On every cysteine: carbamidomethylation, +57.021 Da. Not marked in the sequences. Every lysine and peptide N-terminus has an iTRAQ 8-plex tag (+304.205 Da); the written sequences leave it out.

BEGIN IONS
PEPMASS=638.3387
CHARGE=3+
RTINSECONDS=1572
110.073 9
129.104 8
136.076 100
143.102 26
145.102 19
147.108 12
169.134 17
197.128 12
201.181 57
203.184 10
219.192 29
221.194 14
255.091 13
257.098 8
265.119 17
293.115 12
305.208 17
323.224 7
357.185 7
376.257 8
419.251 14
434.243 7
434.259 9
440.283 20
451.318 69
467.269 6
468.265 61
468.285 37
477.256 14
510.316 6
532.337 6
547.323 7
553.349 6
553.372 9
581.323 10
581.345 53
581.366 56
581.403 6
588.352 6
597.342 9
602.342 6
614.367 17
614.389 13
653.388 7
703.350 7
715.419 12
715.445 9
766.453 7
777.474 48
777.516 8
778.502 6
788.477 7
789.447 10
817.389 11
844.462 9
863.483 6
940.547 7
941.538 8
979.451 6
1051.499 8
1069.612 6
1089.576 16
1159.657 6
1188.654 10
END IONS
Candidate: YLPVYEETYK [very strong, 99%]
Modified residues: only the fixed ones | Calculated mass: 1912.0443 Da | Matched intensity: 40% | Bonds covered: 8 of 9 | Neutral mass: 1911.994 Da | Stretches of unproven order: P3-V4
Explained peaks:
136.076 Imm-Y
305.208 whole tag
440.283 a1
451.318 y1
468.285 b1
553.372 a2
581.366 b2
597.342 y2-NH3
614.389 y2
715.419 y3
777.474 b4
844.462 y4
940.547 b5
941.538 b5 13C
1069.612 b6

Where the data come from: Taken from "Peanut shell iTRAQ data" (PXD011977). The sample was prepared from Arachis hypogaea. Digest: trypsin. Measurements were performed with TripleTOF 5600 as the instrument.